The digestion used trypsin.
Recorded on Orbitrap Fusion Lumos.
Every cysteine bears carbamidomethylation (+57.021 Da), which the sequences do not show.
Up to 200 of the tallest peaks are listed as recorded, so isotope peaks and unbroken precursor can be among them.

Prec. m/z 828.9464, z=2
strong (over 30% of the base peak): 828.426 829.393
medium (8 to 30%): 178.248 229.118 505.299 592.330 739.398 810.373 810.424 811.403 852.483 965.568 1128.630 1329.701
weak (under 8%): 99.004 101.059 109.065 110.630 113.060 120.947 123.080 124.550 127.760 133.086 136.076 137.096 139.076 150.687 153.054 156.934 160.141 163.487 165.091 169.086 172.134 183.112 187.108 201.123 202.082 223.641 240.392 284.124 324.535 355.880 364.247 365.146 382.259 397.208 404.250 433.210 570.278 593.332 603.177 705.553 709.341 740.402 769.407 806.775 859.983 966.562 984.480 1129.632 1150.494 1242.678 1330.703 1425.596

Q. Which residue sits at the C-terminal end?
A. That is lysine (K).

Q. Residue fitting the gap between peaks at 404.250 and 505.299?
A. The residue mass of threonine (T) is 101.048, which matches the gap of 101.049.

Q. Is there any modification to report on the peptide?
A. No, nothing to report.

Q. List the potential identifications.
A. LDVSNYLLFSTGSLK
Confidence in the match: 0.99
Competing matches: none in contention

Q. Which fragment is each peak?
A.
mz,ion
136.076,imm(Y)
187.108,int. VS
201.123,a2
202.082,int. SN
229.118,b2
365.146,int. SNY
397.208,b4-18
404.250,y4
505.299,y5
592.330,y6
593.332,y6 iso1
739.398,y7
740.402,y7 iso1
852.483,y8
965.568,y9
1128.630,y10
1129.632,y10 iso1
1242.678,y11
1329.701,y12
1330.703,y12 iso1

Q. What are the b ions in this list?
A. b2.